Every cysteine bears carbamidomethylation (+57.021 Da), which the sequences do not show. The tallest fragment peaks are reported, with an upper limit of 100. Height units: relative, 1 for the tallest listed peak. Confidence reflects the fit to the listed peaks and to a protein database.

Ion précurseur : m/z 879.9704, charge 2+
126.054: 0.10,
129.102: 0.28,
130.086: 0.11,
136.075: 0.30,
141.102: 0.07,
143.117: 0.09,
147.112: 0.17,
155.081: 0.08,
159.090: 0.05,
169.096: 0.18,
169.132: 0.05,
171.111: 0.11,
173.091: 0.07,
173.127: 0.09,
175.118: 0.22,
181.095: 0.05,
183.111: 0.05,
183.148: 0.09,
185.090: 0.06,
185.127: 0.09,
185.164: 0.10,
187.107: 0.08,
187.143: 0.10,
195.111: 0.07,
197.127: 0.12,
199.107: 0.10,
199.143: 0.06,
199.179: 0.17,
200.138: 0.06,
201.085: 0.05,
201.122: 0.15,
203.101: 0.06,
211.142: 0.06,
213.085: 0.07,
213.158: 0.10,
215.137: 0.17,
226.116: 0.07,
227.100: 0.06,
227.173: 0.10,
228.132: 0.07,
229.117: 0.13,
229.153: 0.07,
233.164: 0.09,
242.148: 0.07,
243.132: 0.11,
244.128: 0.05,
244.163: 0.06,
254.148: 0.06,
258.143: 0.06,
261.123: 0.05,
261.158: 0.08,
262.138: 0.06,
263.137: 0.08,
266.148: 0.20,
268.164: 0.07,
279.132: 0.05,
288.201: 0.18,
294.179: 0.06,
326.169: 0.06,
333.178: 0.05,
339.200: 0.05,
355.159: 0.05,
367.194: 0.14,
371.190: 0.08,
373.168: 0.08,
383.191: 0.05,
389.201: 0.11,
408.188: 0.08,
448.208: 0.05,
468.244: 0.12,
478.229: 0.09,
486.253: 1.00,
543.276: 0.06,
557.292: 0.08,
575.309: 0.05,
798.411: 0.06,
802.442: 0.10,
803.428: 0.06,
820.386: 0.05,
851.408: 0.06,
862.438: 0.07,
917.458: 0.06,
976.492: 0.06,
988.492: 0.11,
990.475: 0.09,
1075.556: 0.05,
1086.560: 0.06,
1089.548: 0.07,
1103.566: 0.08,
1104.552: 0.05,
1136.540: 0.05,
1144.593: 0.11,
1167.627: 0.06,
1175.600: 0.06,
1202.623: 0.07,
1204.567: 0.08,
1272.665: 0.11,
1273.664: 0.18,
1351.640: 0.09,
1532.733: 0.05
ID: IDSVAGINYGLVAPPATT - 85%
Modified residues: none
Chemical formula: C79H127N19O26
Calculated mass: 1757.9200 Da
Share of listed intensity explained: 33%
Backbone bonds with an ion: 8 of 17
Protein match: Bactericidal permeability-increasing protein (BPI, P17213)
Position in protein: 230-247
Measured neutral mass: 1757.926 Da
Ions assigned:
* 389.201 = y4
* 557.292 = y6
* 229.117 = b2
* 486.253 = b5
* 543.276 = b6
* 990.475 = b10
* 1103.566 = b11
* 1202.623 = b12
* 1273.664 = b13
* 203.101 = y2-18
* 371.190 = y4-18
* 468.244 = b5-18
* 1086.560 = b11-17
* 201.122 = a2
* 228.132 = int VAG
* 242.148 = int AGI
* 258.143 = int SVA
* 266.148 = int APP
* 268.164 = int VAP
* 367.194 = int PPAT
* 373.168 = int DSVA
* 136.075 = imm Y

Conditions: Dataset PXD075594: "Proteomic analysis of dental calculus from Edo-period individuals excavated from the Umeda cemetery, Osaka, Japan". The sample analysed here came from Homo sapiens. Digestion: trypsin. Mass spectrometer Q Exactive Plus, fragmentation HCD.